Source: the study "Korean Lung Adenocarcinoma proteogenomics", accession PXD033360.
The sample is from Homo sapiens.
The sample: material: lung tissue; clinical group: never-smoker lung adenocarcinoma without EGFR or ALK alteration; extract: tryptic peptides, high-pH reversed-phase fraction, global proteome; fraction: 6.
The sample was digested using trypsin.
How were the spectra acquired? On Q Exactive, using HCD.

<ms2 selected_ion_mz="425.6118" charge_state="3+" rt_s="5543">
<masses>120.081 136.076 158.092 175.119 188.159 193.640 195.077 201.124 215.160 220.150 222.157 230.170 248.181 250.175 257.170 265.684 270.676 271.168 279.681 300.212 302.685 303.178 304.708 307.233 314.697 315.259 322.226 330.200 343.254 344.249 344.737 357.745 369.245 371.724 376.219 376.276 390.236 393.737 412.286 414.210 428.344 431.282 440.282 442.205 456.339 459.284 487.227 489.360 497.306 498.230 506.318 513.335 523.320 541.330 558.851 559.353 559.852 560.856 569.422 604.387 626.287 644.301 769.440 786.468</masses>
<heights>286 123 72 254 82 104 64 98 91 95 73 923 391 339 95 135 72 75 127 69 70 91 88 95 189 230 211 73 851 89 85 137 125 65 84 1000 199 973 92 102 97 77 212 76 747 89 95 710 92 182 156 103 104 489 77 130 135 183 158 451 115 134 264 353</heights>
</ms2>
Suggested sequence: (+229.16)-RATIDIK(+229.16) (prob. 0.98)
Modified residues: a TMT 6/10/11-plex tag on the N-terminus and a TMT 6/10/11-plex tag on K7
Elemental formula: C51[13C]8H105N13[15N]2O15
Calculated mass: 1273.8124 Da
Observed mass: 1273.814 Da
Order taken from the database: A2-T3
Labelled peaks: 193.640 [b1 2+], 220.150 [b2-H2O 2+], 230.170 [whole tag], 270.676 [b3-H2O 2+], 271.168 [b3-NH3 2+], 279.681 [b3 2+], 376.276 [y1], 393.737 [b5 2+], 440.282 [b2-NH3], 489.360 [y2], 541.330 [b3-NH3], 604.387 [y3], 769.440 [b5-NH3], 786.468 [b5]